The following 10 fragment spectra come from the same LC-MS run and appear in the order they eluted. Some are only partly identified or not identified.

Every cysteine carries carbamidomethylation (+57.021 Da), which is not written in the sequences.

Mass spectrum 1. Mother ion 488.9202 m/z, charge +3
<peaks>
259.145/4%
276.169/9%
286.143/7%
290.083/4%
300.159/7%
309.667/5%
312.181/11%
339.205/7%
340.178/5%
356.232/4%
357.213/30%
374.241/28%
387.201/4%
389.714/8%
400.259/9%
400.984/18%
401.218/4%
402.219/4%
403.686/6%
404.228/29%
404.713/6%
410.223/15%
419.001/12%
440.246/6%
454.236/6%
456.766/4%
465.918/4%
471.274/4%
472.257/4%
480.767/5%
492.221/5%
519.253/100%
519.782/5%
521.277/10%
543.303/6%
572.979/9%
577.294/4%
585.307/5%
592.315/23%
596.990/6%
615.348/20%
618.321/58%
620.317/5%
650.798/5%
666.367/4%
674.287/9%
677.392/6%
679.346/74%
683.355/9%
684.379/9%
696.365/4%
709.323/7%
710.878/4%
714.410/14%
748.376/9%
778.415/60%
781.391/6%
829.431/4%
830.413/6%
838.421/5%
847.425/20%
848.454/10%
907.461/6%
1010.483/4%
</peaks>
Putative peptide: VKQVN[Deamidated]GGYVDQTR (95%)
Assigned peaks: 259.15 is y2-NH3 | 276.17 is y2 | 309.67 is y5^2+ | 339.21 is b3-NH3 | 356.23 is b3 | 387.20 is y3-NH3 | 404.23 is y3 | 519.25 is y4 | 618.32 is y5 | 666.37 is b7-H2O | 683.36 is y12^2+ | 684.38 is b7 | 781.39 is y6 | 829.43 is b8-H2O | 830.41 is b8-NH3 | 838.42 is y7 | 847.43 is b8 | 1010.48 is y9

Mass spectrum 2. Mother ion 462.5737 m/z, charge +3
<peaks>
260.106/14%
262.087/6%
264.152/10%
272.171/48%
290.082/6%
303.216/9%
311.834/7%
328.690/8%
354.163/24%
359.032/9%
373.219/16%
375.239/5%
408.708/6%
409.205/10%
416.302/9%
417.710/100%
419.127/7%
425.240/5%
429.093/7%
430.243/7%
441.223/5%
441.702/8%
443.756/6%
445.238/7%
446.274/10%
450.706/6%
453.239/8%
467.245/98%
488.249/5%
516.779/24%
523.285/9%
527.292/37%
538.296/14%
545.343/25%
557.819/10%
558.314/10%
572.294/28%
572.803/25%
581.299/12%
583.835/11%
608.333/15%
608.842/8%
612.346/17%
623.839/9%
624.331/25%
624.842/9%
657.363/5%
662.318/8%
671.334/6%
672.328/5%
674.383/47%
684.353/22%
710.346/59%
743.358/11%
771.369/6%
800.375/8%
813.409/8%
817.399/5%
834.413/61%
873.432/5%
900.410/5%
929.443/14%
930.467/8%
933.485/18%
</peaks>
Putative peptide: EIE[Dehydrated]VVCEEIKR (45%) / E[Dehydrated]IEVVCEEIKR (45%)
Assigned peaks for the first candidate: 260.11 is internal-VC | 262.09 is internal-CE-CO | 290.08 is internal-CE | 303.22 is y2 | 328.69 is y5-H2O^2+ | 354.16 is b3 | 408.71 is y6-H2O^2+ | 409.21 is y6-NH3^2+ | 416.30 is y3 | 417.71 is y6^2+ | 425.24 is a4 | 453.24 is b4 | 467.25 is y7^2+ | 516.78 is y8^2+ | 545.34 is y4 | 572.29 is y9^2+ | 657.36 is y5-NH3 | 674.38 is y5 | 817.40 is y6-NH3 | 834.41 is y6 | 933.49 is y7

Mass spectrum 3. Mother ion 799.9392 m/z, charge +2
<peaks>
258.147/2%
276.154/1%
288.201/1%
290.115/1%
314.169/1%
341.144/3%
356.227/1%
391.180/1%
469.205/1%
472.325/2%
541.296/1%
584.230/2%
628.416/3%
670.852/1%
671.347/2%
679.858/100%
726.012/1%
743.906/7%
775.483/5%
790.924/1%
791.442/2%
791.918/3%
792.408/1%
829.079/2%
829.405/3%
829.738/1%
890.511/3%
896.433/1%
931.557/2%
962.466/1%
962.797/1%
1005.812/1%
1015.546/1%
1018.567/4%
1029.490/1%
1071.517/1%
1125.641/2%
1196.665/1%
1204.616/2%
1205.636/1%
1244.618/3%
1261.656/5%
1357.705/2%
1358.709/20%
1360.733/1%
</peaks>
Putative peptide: GMTLAGHTSGLLITAR (60%)
Assigned peaks: 290.12 is b3 | 790.92 is prec-H2O^2+ | 931.56 is y9 | 1125.64 is y11 | 1196.67 is y12

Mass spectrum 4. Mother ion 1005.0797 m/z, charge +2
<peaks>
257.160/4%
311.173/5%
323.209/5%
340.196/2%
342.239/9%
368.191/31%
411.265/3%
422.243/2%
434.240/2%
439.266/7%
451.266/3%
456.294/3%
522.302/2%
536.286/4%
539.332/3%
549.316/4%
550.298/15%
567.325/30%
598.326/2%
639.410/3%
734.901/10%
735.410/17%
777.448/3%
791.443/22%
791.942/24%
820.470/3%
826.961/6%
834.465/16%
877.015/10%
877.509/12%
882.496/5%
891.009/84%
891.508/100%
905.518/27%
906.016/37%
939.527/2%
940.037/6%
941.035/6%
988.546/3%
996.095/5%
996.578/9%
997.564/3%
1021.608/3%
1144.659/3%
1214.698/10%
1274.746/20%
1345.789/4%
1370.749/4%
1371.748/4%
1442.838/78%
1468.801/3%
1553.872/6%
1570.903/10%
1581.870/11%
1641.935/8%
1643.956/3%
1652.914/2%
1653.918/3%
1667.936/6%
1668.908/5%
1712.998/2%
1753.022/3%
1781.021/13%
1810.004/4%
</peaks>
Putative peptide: KAPAAQPAPGVRPEPTVLPL (99%)
Assigned peaks: 311.17 is internal-APAA | 342.24 is y3 | 368.19 is internal-PAAQ | 422.24 is b5-NH3 | 439.27 is b5 | 536.29 is internal-PAAQPA | 539.33 is a6 | 549.32 is b6-H2O | 550.30 is b6-NH3 | 567.33 is b6 | 639.41 is y6 | 735.41 is b8 | 777.45 is y15-NH3^2+ | 834.47 is b17^2+ | 882.50 is b18-NH3^2+ | 891.01 is b18^2+ | 891.51 is b18^2+ isotope | 905.52 is y18^2+ | 906.02 is y18^2+ isotope | 939.53 is b19^2+ | 941.04 is y19^2+ | 988.55 is b11 | 996.58 is prec-NH3^2+ | 1021.61 is y9 | 1144.66 is b12 | 1274.75 is y12 | 1345.79 is y13 | 1370.75 is b14 | 1371.75 is b14 isotope | 1442.84 is y14 | 1553.87 is y15-NH3 | 1570.90 is y15 | 1641.94 is y16 | 1667.94 is b17 | 1753.02 is a18 | 1781.02 is b18 | 1810.00 is y18

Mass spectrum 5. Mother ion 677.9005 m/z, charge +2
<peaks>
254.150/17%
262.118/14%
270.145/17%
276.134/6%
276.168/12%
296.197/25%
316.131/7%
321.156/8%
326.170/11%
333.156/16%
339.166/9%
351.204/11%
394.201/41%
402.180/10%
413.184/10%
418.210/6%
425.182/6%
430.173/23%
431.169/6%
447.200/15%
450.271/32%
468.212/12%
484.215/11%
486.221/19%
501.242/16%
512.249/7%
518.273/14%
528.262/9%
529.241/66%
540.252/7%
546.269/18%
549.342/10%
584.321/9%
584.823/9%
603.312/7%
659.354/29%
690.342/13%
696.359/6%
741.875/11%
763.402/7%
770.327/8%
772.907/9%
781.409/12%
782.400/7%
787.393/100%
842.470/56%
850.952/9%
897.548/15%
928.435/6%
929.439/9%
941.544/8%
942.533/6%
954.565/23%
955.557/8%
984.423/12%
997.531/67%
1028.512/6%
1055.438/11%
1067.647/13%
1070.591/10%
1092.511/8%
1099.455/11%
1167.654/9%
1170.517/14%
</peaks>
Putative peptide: STVLGPVILEQAK (80%)
Assigned peaks: 270.15 is b3-H2O | 897.55 is y8 | 954.57 is y9 | 1067.65 is y10

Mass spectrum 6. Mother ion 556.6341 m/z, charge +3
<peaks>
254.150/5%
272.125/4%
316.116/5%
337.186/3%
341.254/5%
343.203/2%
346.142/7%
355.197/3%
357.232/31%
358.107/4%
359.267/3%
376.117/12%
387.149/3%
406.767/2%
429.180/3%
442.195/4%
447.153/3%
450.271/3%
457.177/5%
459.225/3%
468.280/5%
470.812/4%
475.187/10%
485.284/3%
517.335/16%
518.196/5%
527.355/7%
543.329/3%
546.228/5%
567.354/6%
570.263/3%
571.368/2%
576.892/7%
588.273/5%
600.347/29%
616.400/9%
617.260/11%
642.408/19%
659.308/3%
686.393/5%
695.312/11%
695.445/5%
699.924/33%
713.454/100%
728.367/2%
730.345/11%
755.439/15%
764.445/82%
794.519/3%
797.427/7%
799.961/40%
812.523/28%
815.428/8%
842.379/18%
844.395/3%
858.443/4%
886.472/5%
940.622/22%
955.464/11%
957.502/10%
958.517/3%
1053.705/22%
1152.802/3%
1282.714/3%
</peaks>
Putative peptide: HQVTGGDFLLGSLARP (80%)
Assigned peaks: 543.33 is y5 | 600.35 is y6 | 695.31 is b7 | 842.38 is b8 | 955.46 is b9

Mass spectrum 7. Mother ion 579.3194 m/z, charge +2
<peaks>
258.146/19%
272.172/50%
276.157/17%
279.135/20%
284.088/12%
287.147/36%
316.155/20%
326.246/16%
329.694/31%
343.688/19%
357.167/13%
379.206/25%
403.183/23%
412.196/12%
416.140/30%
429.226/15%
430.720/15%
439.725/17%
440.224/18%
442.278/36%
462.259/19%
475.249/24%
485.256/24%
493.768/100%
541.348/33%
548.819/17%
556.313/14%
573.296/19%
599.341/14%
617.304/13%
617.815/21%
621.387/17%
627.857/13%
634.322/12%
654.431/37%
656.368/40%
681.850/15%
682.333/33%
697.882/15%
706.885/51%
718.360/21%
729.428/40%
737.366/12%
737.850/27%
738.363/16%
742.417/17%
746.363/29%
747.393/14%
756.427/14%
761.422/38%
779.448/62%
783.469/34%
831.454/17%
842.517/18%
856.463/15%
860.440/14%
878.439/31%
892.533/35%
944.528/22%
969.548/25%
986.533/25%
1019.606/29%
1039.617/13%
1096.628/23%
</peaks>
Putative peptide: TSWELVGIRP (90%)
Assigned peaks: 272.17 is y2 | 442.28 is y4 | 541.35 is y5 | 654.43 is y6 | 783.47 is y7 | 969.55 is y8

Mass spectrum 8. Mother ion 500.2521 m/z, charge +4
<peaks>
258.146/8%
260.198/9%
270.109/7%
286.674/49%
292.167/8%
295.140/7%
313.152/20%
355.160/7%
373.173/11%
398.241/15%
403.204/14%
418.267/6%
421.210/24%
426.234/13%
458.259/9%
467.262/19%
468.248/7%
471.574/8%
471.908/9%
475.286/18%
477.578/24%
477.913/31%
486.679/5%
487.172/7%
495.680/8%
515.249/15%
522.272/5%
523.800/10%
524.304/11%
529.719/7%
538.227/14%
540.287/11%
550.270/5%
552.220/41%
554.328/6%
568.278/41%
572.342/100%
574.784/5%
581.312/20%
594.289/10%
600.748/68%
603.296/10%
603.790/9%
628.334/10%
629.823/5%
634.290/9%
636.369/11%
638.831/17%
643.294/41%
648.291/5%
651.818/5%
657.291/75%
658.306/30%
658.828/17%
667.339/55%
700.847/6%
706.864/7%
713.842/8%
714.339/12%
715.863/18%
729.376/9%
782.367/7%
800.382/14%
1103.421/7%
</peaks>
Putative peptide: KYEFPGDDIPIIPGSALK plus a calcium ion in place of two protons (+37.947 Da), site not determined (90%)
Assigned peaks: 260.20 is y2 | 270.11 is internal-PGD | 286.67 is y6^2+ | 292.17 is b2 | 313.15 is internal-PGSA | 403.20 is b3-H2O | 418.27 is y4 | 421.21 is b3 | 426.23 is internal-PGSAL | 458.26 is y5-NH3 | 475.29 is y5 | 486.68 is b8-H2O^2+ | 487.17 is b8-NH3^2+ | 495.68 is b8^2+ | 550.27 is b4-H2O | 552.22 is b9^2+ | 554.33 is y6-H2O | 568.28 is b4 | 572.34 is y6 | 581.31 is y11^2+ | 600.75 is b10^2+ | 629.82 is y12-H2O^2+ | 638.83 is y12^2+ | 657.29 is b11^2+ | 658.83 is y13-NH3^2+ | 667.34 is y13^2+ | 706.86 is y14-H2O^2+ | 713.84 is b12^2+ | 714.34 is b12^2+ isotope | 715.86 is y14^2+ | 782.37 is b14-NH3^2+

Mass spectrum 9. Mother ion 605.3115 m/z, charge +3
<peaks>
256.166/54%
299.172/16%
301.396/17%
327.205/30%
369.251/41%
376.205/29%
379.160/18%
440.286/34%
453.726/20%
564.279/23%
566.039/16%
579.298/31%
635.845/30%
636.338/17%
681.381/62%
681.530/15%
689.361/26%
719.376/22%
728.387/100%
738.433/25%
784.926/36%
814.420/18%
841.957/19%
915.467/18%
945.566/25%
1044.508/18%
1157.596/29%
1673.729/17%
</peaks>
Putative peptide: MNIGQILETHLGW[Dioxidation]AAK (85%)
Assigned peaks: 299.17 is internal-IGQ | 564.28 is y5 | 579.30 is y10^2+ | 635.85 is y11^2+ | 719.38 is y13-H2O^2+ | 728.39 is y13^2+ | 784.93 is y14^2+ | 814.42 is y7 | 841.96 is y15^2+ | 915.47 is y8 | 1044.51 is y9 | 1157.60 is y10

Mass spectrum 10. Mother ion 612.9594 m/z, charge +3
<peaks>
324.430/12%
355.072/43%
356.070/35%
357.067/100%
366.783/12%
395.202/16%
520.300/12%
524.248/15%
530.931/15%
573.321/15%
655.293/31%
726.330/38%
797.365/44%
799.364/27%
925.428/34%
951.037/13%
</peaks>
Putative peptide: EIDPICALQAAMEGYR (90%)
Assigned peaks: 395.20 is y3 | 524.25 is y4 | 655.29 is y5 | 726.33 is y6 | 797.37 is y7 | 799.36 is b7 | 925.43 is y8

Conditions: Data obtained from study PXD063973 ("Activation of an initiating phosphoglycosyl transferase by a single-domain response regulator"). Organism: Myxococcus xanthus DK 1622. Digestion: trypsin. The measurements used Orbitrap Exploris 480 as the mass spectrometer and HCD for fragmentation.